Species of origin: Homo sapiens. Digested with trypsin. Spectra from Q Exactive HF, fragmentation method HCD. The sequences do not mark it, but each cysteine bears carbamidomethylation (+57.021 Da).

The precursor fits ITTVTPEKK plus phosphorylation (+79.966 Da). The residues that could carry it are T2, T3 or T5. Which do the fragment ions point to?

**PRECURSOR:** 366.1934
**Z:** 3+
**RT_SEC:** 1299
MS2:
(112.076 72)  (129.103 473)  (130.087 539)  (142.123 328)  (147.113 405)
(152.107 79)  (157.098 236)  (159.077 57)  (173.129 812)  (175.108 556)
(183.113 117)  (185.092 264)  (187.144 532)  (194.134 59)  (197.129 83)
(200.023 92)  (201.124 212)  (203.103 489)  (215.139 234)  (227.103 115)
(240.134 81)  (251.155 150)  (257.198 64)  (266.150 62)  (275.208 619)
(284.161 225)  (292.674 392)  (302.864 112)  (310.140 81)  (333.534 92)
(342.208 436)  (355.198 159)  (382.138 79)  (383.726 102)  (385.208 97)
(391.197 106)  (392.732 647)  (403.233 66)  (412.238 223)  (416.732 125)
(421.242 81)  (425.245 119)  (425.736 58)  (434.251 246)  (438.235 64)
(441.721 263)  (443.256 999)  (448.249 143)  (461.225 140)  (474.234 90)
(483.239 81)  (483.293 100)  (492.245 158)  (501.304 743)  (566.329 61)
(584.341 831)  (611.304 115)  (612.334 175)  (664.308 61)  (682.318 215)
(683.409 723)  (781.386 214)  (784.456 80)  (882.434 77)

Judged by y_6^2 at 391.197, y_5 at 682.318 and y_6 at 781.386, the fit is to T5 and not to T3. Supporting ion data: b_2 at 215.139, y_7^2 at 441.721 and y_5 at 682.318. Fit: T5, not T2. The modified residue is T5: ITTVT[+79.9663]PEKK.

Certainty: 99%
Peaks accounted for: 129.10 is y_1-18, 130.09 is y_1-17, 147.11 is y_1, 173.13 is int(TV-28), 175.11 is int(TT-28), 183.11 is int(TV-18), 185.09 is int(TT-18), 187.14 is a_2, 197.13 is b_2-18, 201.12 is int(TV), 203.10 is int(TT), 215.14 is b_2, 227.10 is int(PE), 251.16 is y_4^2, 257.20 is y_2-18, 275.21 is y_2, 292.67 is y_5-98^2, 333.53 is prec-98^3, 342.21 is y_6-98^2, 355.20 is int(PEK), 382.14 is int(TVT[+79.9663]), 391.20 is y_6^2, 392.73 is y_7-98^2, 441.72 is y_7^2, 443.26 is y_8-98^2, 483.24 is y_8-18^2, 483.29 is y_4-18, 492.25 is y_8^2, 501.30 is y_4, 584.34 is y_5-98, 664.31 is y_5-18, 682.32 is y_5, 683.41 is y_6-98, 781.39 is y_6, 784.46 is y_7-98, 882.43 is y_7